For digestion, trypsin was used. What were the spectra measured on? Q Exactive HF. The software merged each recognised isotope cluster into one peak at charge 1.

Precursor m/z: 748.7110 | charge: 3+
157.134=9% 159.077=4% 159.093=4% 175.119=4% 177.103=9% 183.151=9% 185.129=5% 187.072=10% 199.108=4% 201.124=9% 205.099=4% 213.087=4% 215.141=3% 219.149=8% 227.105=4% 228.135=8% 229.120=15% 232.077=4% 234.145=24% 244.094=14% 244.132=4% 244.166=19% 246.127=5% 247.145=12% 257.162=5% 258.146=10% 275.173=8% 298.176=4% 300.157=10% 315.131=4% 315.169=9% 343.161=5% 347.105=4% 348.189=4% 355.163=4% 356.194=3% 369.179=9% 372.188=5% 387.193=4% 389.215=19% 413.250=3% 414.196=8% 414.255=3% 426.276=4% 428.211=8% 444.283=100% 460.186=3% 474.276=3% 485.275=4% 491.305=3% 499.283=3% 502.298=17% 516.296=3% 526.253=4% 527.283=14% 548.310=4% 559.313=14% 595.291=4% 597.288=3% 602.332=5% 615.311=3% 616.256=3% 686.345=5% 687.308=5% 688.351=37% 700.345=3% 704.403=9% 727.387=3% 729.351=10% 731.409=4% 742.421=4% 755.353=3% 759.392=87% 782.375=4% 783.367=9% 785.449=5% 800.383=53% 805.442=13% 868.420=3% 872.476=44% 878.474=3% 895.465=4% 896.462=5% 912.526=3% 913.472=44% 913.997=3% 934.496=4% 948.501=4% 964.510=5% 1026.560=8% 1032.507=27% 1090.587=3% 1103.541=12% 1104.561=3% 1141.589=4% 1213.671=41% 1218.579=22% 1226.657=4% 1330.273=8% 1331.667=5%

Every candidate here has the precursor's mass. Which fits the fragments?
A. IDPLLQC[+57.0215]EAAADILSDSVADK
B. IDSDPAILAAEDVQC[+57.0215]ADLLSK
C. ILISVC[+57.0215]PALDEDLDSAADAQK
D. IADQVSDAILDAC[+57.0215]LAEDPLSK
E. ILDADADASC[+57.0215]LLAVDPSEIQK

D fits best.

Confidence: 90%
Peaks accounted for: 444.28 y4; 759.39 y7; 800.38 b8; 913.47 b9; 872.48 y8; 688.35 y6; 1032.51 y9; 234.15 y2; 1218.58 y11; 229.12 int(LD); 244.09 int(DQ); 527.28 b5; 559.31 y5; 1103.54 y10; 187.07 int(AD); 729.35 b7; 300.16 b3; 201.12 int(LS); 157.13 a2; 315.17 int(QVS); 783.37 b8-NH3; 1026.56 b10; 428.21 b4; 228.14 int(QV); 185.13 b2; 343.16 int(DQV); 1331.67 y12; 782.38 b8-H2O; 298.18 int(PLS); 315.13 int(ADQ); 426.28 y4-H2O; 895.47 b9-H2O; 347.11 int(DAC[+57.0215]); 159.08 int(AD-CO); 213.09 int(DP); 1141.59 b11; 232.08 int(AC[+57.0215]); 460.19 int(LDAC[+57.0215]); 597.29 b6-NH3